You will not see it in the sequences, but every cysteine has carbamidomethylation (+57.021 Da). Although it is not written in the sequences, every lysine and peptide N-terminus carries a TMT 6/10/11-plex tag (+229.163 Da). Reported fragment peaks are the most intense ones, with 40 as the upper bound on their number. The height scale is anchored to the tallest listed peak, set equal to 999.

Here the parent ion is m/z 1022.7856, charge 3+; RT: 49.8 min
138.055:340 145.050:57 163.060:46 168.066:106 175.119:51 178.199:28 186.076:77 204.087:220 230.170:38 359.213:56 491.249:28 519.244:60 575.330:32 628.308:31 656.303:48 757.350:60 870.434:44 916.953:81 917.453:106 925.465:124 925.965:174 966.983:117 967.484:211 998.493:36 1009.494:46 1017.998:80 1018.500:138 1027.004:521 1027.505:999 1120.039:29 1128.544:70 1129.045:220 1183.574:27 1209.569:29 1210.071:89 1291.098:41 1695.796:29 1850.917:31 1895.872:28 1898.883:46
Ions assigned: 175.119 is y1, 575.330 is y4, 359.213 is b1, 519.244 is b2, 656.303 is b3, 757.350 is b4, 870.434 is b5, 998.493 is b6, 491.249 is a2, 628.308 is a3, 138.055 is oxonium HexNAc fragment, 168.066 is oxonium HexNAc-2H2O, 186.076 is oxonium HexNAc-H2O, 204.087 is oxonium HexNAc, 925.465 is Y0^2+, 1027.004 is Y1^2+, 1128.544 is Y2^2+, 1209.569 is Y3^2+, 230.170 is whole tag, 925.965 is Y0^2+ iso1, 1027.505 is Y1^2+ iso1
Candidate peptides:
1. ECHTIQN(+1216.42)YTLWR: 0.90
Modified residues: an N-glycan of composition HexNAc2Hex5 on N7
Calculated monoisotopic mass: 3065.3373 Da
Intensity explained: 68%
Cleavages seen: 8 of 11
Protein's organism: Mus musculus
Order taken from the database: N7-Y8, T9-W11

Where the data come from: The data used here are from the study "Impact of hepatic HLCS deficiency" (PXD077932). The sample was obtained from Mus musculus. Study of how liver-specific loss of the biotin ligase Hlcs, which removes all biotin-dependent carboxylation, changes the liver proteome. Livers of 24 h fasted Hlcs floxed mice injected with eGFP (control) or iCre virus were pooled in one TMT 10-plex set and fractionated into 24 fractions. Protease used: trypsin. Setup: Orbitrap Fusion Lumos, HCD.